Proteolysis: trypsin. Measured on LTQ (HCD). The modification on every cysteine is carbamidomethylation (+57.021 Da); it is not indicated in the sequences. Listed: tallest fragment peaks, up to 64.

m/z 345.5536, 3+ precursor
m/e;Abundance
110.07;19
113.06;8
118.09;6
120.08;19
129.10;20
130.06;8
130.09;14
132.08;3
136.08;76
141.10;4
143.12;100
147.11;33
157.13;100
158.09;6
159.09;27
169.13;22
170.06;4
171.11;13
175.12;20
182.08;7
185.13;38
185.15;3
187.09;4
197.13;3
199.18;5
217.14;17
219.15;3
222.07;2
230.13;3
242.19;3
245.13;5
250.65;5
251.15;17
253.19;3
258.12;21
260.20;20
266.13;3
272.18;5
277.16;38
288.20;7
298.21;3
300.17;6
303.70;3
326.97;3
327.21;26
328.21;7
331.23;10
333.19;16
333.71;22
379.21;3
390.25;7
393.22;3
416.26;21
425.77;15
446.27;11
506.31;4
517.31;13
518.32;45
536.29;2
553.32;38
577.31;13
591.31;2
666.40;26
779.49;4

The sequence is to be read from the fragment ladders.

A precursor at m/z 345.5536 with charge 3+ means a neutral mass of 1033.639 Da.

y series, reading in from the C-terminus, initial value water plus a proton (19.018):
y1 175.12: +156.10 = R
y2 288.20: +113.08 = L/I
y3 416.26: +128.06 = Q
y4 553.32: +137.06 = H
y5 666.40: +113.08 = L/I
y6 779.49: +113.09 = L/I
Subtract the last y ion from the whole peptide (MH+): 255.16 = maybe R + V; order not shown

Sequence with mass gaps: [255.16 Da]LLHQLR. Mass does not tell L from I, so L stands for either.

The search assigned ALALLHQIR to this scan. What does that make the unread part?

ALA weighs 255.158, for the gap of 255.16.
Its calculated mass is 1033.640 Da, and the precursor gives 1033.639.

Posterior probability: 0.99
Assignments:
m/z 175.12: y1
m/z 288.20: y2
m/z 416.26: y3
m/z 553.32: y4
m/z 277.16: y4++
m/z 666.40: y5
m/z 333.71: y5++
m/z 779.49: y6
m/z 390.25: y6++
m/z 425.77: y7++
m/z 185.13: b2
m/z 158.09: y1-NH3
m/z 536.29: y4-NH3
m/z 157.13: a2
m/z 298.21: internal-LAL
m/z 379.21: internal-LHQ
m/z 110.07: immonium H